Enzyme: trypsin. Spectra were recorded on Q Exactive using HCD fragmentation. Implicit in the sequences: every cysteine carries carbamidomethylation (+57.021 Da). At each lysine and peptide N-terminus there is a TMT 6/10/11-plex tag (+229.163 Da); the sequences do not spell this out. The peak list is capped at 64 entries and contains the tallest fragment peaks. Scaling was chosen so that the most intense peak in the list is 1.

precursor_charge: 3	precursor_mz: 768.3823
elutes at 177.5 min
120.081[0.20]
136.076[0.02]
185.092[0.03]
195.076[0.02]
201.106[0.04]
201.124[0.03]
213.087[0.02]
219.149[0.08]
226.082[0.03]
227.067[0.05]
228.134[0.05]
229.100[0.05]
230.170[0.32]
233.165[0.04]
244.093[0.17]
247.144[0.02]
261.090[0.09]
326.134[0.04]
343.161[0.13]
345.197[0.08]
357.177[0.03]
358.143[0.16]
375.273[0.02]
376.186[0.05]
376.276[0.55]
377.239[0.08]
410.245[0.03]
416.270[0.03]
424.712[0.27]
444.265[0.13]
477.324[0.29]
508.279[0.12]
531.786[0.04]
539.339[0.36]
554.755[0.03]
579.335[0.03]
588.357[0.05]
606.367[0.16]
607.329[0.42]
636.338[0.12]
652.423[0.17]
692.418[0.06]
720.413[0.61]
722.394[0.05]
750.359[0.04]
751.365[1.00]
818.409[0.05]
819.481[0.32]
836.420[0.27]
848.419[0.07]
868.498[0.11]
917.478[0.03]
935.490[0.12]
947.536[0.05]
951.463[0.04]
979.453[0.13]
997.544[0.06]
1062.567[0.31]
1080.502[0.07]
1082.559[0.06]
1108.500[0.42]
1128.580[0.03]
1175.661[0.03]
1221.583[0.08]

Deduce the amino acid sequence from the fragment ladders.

Precursor m/z 768.3823 at 3+ works out to 2302.125 Da neutral mass.

y series, C-terminal end first, starting from the mass of water plus a proton (19.018):
y1 376.276: +357.258 = K(+229.16)
y2 477.324: +101.048 = T
y3 606.367: +129.043 = E
y5 836.420: +230.053 = maybe D + D
y6 935.490: +99.070 = V
y7 1082.559: +147.069 = F
Subtracting the last y ion from MH+: 1220.57 = a stretch that the mass alone does not identify

b series from the N-terminal end, starting value H+ (1.007):
b1 377.239: +376.232 = F with the terminal +229.16
b2 508.279: +131.040 = M
b3 636.338: +128.059 = Q
b4 751.365: +115.027 = D
b5 848.419: +97.054 = P
b6 979.453: +131.034 = M
b7 1108.500: +129.047 = E
b8 1221.583: +113.083 = L/I

From these steps alone: FMQDPMELFV{230.053}ETK. Leu and Ile weigh the same, so both are written L.

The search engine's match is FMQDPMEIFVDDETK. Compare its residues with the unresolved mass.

230.053 = DD (calculated 230.054)
Its calculated mass is 2302.127 Da, and the precursor gives 2302.125.

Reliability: 0.99
Peaks accounted for: 751.37 is b4 | 376.28 is y1 | 1108.50 is b7 | 230.17 is tag ion | 477.32 is y2 | 836.42 is y5 | 120.08 is imm(F) | 244.09 is int. QD | 606.37 is y3 | 358.14 is int. PME | 979.45 is b6 | 935.49 is y6 | 636.34 is b3 | 508.28 is b2 | 261.09 is int. ME | 377.24 is b1 | 219.15 is int. FV-28 | 1221.58 is b8 | 1080.50 is a7 | 848.42 is b5 | 1082.56 is y7 | 588.36 is y3-18 | 229.10 is int. PM | 818.41 is y5-18 | 951.46 is a6 | 201.11 is int. PM-28 | 917.48 is y6-18 | 185.09 is int. DP-28 | 213.09 is int. DP | 247.14 is int. FV